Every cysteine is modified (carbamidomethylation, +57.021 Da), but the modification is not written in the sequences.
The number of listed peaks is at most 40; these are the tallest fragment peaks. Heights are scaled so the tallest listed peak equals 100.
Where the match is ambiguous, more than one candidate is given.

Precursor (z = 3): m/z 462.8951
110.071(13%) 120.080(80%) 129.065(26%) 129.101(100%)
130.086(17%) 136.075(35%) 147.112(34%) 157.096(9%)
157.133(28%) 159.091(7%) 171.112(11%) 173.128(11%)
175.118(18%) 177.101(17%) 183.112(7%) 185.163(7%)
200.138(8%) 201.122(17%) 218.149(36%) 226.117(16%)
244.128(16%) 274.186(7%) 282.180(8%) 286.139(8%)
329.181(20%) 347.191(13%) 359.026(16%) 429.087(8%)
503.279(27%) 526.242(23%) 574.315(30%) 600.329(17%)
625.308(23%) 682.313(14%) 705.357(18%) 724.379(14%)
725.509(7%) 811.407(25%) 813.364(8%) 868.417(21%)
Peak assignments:
immonium F: 120.08
b2: 129.07
y1-H2O: 129.10
y1-NH3: 130.09
immonium Y: 136.08
y1: 147.11
internal GV: 157.10
y2-H2O: 200.14
y2-NH3: 201.12
y2: 218.15
internal DK: 244.13
internal GVE: 286.14
y3-H2O: 329.18
y3: 347.19
y5: 503.28
y6: 574.32
b6: 682.31
y7: 705.36
y8: 868.42
What it could be:
* AGFDKYMAGVEAK (0.99)
Mass error: -1.1 ppm; Share of listed intensity explained: 65%; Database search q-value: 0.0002; Residues the ladder does not order: A1-G2, F3-K5, G9-V10

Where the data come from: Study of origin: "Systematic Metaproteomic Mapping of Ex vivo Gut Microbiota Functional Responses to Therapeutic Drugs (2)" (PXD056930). Peptides were produced with trypsin as the protease. The peptide ions were fragmented by HCD; the mass spectrometer was Orbitrap Exploris 480.